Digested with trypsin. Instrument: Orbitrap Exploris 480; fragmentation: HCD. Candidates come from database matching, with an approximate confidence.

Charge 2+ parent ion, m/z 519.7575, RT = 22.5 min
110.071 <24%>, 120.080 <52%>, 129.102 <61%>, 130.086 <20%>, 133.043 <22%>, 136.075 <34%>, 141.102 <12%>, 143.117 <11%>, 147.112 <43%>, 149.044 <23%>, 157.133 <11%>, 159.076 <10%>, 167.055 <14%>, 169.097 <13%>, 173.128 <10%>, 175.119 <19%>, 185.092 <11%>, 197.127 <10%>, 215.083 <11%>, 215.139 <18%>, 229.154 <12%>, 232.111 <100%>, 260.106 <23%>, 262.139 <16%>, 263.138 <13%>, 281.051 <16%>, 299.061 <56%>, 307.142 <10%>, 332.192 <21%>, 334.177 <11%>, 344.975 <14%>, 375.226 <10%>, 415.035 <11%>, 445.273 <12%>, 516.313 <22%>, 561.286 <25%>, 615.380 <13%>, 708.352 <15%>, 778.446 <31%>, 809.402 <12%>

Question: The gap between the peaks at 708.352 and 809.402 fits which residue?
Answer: Peak-to-peak difference 101.050; matches threonine (T), residue mass 101.048.

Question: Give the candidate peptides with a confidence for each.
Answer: QTTFGELDK
Reliability: 99%

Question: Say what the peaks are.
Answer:
120.080  imm F
129.102  y1-H2O
130.086  y1-NH3
147.112  y1
262.139  y2
375.226  y3
561.286  y5
708.352  y6
809.402  y7
Further peaks fit a co-eluting peptide: C(cam)VYVAIGQK/2 at m/z 519.28, with b2 260.106, y3 332.192, y4 445.273, y5 516.313, y6 615.380, y7 778.446